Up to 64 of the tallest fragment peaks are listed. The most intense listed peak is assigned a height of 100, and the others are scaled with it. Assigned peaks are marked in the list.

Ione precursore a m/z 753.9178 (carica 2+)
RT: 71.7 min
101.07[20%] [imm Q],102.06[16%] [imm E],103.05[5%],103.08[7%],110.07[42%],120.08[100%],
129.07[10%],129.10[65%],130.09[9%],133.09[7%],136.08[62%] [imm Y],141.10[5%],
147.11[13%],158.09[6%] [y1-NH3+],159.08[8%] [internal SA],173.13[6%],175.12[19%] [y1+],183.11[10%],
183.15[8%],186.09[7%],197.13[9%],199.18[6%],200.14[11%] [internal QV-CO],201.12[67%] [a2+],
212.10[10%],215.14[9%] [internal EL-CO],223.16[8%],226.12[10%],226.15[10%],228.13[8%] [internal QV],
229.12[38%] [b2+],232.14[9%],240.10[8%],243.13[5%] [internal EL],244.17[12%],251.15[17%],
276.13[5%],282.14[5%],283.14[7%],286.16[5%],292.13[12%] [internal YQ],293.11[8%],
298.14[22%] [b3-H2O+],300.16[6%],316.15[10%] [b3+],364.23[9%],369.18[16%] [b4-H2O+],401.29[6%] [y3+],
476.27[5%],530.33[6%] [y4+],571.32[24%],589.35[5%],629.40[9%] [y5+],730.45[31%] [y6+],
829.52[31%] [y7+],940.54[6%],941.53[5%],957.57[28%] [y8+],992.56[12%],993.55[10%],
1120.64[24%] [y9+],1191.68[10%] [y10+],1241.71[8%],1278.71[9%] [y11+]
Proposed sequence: DLSAYQVTVELLR
Confidence: 99%
Also possible: none found
PTMs: none; Chemical formula: C67H111N17O22; Calculated monoisotopic mass: 1505.8090 Da; Intensity explained: 49%; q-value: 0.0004; Observed mass: 1505.821 Da

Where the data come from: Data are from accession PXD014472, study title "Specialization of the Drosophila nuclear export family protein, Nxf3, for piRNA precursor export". Species of origin: Drosophila melanogaster. Sample conditions: strain: w1118; material: ovary; genotype: wild type (control); time: 3-5 days old; treatment: Nxf3 immunoprecipitation; extract: anti-Nxf3 immunoprecipitate, on-bead trypsin digest. Digestion: trypsin. MS instrument: Q Exactive HF | fragmentation: HCD.